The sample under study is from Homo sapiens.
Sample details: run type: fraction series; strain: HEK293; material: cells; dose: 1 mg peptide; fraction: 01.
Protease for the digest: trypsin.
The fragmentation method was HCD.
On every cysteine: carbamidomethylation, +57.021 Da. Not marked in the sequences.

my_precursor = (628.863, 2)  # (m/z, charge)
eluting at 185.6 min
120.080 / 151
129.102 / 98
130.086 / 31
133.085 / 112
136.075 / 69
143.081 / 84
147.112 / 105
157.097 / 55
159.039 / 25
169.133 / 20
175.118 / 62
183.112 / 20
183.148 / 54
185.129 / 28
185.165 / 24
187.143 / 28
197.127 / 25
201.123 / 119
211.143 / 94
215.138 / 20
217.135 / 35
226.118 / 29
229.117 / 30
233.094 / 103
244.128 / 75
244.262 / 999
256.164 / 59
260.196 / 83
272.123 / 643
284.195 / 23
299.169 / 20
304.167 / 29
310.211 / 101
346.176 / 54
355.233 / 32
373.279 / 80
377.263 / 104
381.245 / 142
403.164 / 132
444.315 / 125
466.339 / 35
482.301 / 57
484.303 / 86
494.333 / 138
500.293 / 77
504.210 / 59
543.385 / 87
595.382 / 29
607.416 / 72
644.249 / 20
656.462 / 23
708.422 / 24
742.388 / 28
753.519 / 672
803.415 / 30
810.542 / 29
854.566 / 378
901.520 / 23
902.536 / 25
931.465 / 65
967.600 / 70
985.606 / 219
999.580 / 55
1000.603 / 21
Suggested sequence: (+43.01)-DIMTPLVALLK (0.99)
Modified residues: carbamylation on the N-terminus
Chemical formula: C57H101N13O16S
Calculated monoisotopic mass: 1255.7210 Da
Intensity explained: 61%
Cleavages seen: 10 of 10
From protein: HEAT repeat-containing protein 3 (HEATR3, Q7Z4Q2)
Residues: 122-132
Protein's organism: Homo sapiens
What each peak is:
  147.112 y1
  260.196 y2
  373.279 y3
  444.315 y4
  543.385 y5
  656.462 y6
  753.519 y7
  377.263 y7++
  854.566 y8
  985.606 y9
  159.039 b1
  272.123 b2
  403.164 b3
  504.210 b4
  129.102 y1-H2O
  130.086 y1-NH3
  967.600 y9-H2O
  484.303 y9-H2O++
  244.128 a2
  183.148 internal-PL-CO
  185.129 internal-AL
  211.143 internal-PL
  233.094 internal-MT
  284.195 internal-LVA
  310.211 internal-PLV
  346.176 internal-IMT
  381.245 internal-PLVA
  494.333 internal-PLVAL
  607.416 internal-PLVALL